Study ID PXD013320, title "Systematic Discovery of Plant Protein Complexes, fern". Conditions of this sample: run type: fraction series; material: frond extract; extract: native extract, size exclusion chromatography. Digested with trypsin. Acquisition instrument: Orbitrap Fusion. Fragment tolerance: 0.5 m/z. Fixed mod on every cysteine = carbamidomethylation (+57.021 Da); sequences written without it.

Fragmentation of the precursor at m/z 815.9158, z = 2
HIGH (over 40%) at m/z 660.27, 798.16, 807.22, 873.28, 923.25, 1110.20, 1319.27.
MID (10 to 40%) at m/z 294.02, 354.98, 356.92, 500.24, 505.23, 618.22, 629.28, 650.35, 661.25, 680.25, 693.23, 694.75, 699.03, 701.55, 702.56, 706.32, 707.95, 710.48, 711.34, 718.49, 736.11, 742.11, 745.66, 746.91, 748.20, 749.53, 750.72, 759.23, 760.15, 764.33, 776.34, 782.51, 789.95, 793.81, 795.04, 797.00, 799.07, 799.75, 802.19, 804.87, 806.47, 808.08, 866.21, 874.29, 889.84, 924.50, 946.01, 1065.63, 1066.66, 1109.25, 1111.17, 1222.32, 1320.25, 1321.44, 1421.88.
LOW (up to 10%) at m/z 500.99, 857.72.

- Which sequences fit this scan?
  - LPTPLWGFTENAER, 99%

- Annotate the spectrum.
  294.02: b3-H2O+; 356.92: y3-H2O+; 618.22: y5+; 660.27: y11++; 680.25: a6+; 710.48: y12++; 759.23: y13++; 806.47: p-H2O++; 866.21: y7+; 923.25: y8+; 1109.25: y9+; 1222.32: y10+; 1319.27: y11+; 1320.25: y11+ isotope